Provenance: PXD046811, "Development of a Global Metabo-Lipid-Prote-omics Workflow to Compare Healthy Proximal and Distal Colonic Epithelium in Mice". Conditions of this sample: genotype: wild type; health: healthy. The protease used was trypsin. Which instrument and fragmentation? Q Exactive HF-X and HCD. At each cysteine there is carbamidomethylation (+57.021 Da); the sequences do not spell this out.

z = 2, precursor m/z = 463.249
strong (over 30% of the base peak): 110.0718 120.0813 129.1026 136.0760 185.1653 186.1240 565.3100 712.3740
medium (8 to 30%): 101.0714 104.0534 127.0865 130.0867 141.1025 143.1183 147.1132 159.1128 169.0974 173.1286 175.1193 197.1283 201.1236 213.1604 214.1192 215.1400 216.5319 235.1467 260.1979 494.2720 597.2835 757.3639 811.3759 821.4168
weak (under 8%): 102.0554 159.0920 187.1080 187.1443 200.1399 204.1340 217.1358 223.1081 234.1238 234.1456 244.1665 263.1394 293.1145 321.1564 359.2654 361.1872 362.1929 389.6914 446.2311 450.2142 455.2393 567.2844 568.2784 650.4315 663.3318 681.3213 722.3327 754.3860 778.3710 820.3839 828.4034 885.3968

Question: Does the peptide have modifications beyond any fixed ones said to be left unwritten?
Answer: No.

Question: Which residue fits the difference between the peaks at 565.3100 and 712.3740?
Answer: The observed gap, 147.0640, agrees with the residue mass of phenylalanine (F), 147.0684.

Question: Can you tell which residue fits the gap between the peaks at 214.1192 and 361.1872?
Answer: gap=147.0680; residue=phenylalanine (F); residue mass=147.0684

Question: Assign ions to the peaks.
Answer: Imm-F at 120.0813 | Imm-Y at 136.0760 | y1 at 175.1193 | a2 at 186.1240 | b2 at 214.1192 | int. VY-CO at 235.1467 | int. VY at 263.1394 | y2-NH3 at 321.1564 | b3 at 361.1872 | y4 at 494.2720 | y5 at 565.3100 | y6 at 712.3740

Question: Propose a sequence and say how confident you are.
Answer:
1) NVFAGVYR - 0.95